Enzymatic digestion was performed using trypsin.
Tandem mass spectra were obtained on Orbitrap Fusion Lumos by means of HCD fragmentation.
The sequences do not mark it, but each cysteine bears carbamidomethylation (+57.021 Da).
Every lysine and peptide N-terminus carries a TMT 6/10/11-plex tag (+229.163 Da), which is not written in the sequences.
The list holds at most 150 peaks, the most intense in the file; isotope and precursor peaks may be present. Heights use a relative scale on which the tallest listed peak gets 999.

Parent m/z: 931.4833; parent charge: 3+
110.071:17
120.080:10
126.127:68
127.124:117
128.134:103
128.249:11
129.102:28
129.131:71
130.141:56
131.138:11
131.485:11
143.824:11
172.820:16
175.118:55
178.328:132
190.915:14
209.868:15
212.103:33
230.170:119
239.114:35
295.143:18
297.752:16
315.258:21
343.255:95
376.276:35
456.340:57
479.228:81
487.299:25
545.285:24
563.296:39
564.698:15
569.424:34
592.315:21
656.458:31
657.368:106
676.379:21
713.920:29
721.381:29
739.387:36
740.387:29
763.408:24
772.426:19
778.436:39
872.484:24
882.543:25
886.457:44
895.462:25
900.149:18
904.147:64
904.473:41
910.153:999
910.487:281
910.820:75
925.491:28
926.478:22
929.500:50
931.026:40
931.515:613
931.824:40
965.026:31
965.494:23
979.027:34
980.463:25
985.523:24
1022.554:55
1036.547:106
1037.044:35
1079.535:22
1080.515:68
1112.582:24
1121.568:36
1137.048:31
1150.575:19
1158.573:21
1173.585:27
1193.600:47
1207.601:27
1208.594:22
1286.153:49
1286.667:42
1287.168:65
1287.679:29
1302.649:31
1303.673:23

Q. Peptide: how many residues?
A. 23 residues.

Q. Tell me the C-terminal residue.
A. That is arginine (R).

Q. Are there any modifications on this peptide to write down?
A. Yes (oxidation on M18).

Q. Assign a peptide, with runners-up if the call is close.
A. LLISLSQGNRDESTNVDM[Oxidation]SLAQR
How sure: secure

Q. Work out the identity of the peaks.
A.
- 910.153: precursor-CH4SO³⁺
- 910.487: precursor-CH4SO³⁺ iso1
- 230.170: intact tag
- 127.124: reporter ion
- 1036.547: b17²⁺
- 657.368: y6-CH4SO
- 128.134: reporter ion
- 343.255: b1
- 910.820: precursor-CH4SO³⁺ iso2
- 129.131: reporter ion
- 126.127: reporter ion
- 456.340: b2
- 130.141: reporter ion
- 175.118: y1
- 929.500: b15²⁺
- 778.436: b12²⁺
- 1037.044: b17²⁺ iso1
- 569.424: b3
- 979.027: b16²⁺
- 656.458: b4
- 713.920: b11²⁺
- 925.491: precursor-H2O³⁺
- 1173.585: y11-CH4SO
- 487.299: y4
- 872.484: b14²⁺
- 315.258: a1
- 131.138: reporter ion